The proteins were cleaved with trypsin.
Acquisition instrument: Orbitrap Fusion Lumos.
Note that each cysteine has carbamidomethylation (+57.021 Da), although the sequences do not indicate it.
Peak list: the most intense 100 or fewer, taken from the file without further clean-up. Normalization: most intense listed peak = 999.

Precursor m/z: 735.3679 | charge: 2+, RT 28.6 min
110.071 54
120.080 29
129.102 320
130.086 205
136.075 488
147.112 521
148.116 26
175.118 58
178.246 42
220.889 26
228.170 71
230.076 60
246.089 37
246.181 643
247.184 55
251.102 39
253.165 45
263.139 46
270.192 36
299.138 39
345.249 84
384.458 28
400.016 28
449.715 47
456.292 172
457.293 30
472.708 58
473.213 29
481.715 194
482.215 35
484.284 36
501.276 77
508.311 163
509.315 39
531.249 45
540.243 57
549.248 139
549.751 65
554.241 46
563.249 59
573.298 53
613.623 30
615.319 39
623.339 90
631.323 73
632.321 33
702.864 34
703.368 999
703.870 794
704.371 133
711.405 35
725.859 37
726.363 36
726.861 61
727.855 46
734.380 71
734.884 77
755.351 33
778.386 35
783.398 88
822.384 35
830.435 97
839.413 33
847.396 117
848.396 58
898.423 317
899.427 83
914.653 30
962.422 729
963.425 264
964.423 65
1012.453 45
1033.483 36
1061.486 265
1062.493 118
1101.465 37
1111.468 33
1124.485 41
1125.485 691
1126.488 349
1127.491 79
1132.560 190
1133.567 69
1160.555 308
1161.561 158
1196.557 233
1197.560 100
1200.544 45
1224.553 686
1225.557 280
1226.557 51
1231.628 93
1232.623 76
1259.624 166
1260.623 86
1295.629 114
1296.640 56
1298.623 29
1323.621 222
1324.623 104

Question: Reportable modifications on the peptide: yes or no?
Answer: Yep: oxidation on M5.

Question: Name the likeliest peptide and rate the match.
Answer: IRDVM[Oxidation]TDDYVVK, probability 99%

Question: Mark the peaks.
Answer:
  129.10 y1-H2O
  130.09 y1-NH3
  136.08 imm Y
  147.11 y1
  148.12 y1 isotope
  228.17 y2-H2O
  246.18 y2
  247.18 y2 isotope
  253.17 b2-NH3
  263.14 int(YV)
  270.19 b2
  345.25 y3
  456.29 a4
  457.29 a4 isotope
  472.71 b8-H2O²⁺
  473.21 b8-H2O²⁺ isotope
  481.72 b8²⁺
  482.22 b8²⁺ isotope
  484.28 b4
  508.31 y4
  509.32 y4 isotope
  554.24 b9-H2O²⁺
  563.25 b9²⁺
  623.34 y5
  631.32 b5
  632.32 b5 isotope
  703.37 parent-CH4SO²⁺
  703.87 parent-CH4SO²⁺ isotope
  704.37 parent-CH4SO²⁺ 2nd isotope
  726.86 parent-NH3²⁺
  783.40 b7-CH4SO
  822.38 y7-NH3
  839.41 y7
  847.40 b7
  848.40 b7 isotope
  898.42 b8-CH4SO
  899.43 b8-CH4SO isotope
  962.42 b8
  963.43 b8 isotope
  964.42 b8 2nd isotope
  1061.49 b9-CH4SO
  1062.49 b9-CH4SO isotope
  1125.49 b9
  1126.49 b9 isotope
  1127.49 b9 2nd isotope
  1160.56 b10-CH4SO
  1161.56 b10-CH4SO isotope
  1196.56 a10
  1197.56 a10 isotope
  1200.54 y10
  1224.55 b10
  1225.56 b10 isotope
  1226.56 b10 2nd isotope
  1259.62 b11-CH4SO
  1260.62 b11-CH4SO isotope
  1295.63 a11
  1296.64 a11 isotope
  1323.62 b11
  1324.62 b11 isotope

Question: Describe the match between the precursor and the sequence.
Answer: m/z calculated: 735.3689. Resulting error: -1.3 ppm.

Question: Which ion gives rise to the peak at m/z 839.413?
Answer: Peak at m/z 839.413, assigned y7: the last 7 residues (TDDYVVK), charge 1+.

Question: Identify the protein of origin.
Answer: RagB/SusD family nutrient uptake outer membrane protein (CUB97_06185, A0A2M8M9H4), residues 78 to 89.

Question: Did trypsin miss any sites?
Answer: The count is 1, after R2.